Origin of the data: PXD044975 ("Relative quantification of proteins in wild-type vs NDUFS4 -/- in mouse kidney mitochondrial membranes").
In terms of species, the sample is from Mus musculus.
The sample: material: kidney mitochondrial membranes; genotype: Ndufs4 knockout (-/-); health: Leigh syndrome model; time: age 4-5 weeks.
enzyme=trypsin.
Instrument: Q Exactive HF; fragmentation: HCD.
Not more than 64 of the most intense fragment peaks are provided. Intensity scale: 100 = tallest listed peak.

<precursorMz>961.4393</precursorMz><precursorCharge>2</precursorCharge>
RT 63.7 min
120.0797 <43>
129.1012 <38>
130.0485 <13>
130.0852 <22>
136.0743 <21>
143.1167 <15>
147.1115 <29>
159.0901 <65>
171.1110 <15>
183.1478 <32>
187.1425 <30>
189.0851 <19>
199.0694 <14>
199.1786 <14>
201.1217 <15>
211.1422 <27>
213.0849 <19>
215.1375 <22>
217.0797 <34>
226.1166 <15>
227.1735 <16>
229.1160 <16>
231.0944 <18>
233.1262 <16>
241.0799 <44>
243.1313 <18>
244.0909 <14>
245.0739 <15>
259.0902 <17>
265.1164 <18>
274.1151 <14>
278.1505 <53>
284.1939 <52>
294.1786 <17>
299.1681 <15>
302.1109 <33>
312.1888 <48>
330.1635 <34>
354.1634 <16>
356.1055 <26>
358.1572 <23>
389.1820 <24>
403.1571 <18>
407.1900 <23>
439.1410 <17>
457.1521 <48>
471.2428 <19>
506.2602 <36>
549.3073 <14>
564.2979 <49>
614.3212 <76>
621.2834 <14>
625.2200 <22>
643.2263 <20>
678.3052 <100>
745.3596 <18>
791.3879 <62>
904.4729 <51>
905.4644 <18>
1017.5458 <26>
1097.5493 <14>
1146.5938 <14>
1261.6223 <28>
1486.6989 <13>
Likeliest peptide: EEDTWDELLIGDVEMK, almost certain
Mods: none
Elemental formula: C83H128N18O32S
Theoretical neutral mass: 1920.8663 Da
Precursor error: -1.2 ppm
Explained intensity: 65%
Cleavages seen: 12 of 15
Source protein: Mitochondrial amidoxime reducing component 2 (Mtarc2, Q922Q1)
Position in protein: 251-266
Protein's organism: Mus musculus
Measured neutral mass: 1920.864 Da
Order not shown by the fragments: D3-W5
Peak identities:
147.1115  y(1) +K
278.1505  y(2) +M
407.1900  y(3) +E
506.2602  y(4) +V
621.2834  y(5) +D
678.3052  y(6) +G
791.3879  y(7) +I
904.4729  y(8) +L
1017.5458  y(9) +L
1146.5938  y(10) +E
1261.6223  y(11) +D
259.0902  b(2) +EE
129.1012  y(1)-H2O
130.0852  y(1)-NH3
389.1820  y(3)-H2O
241.0799  b(2)-H2O
356.1055  b(3)-H2O
457.1521  b(4)-H2O
643.2263  b(5)-H2O
231.0944  a(2)
143.1167  IG-CO internal
171.1110  IG internal
189.0851  DT-CO internal
199.0694  DT-H2O internal
199.1786  LL-CO internal
201.1217  VE-CO internal
215.1375  EL-CO internal
217.0797  DT internal
227.1735  LL internal
229.1160  VE internal
243.1313  EL internal
245.0739  ED internal
274.1151  WD-CO internal
284.1939  LIG internal
302.1109  WD internal
358.1572  DEL internal
403.1571  DTW internal
471.2428  DELL internal
159.0901  imm. W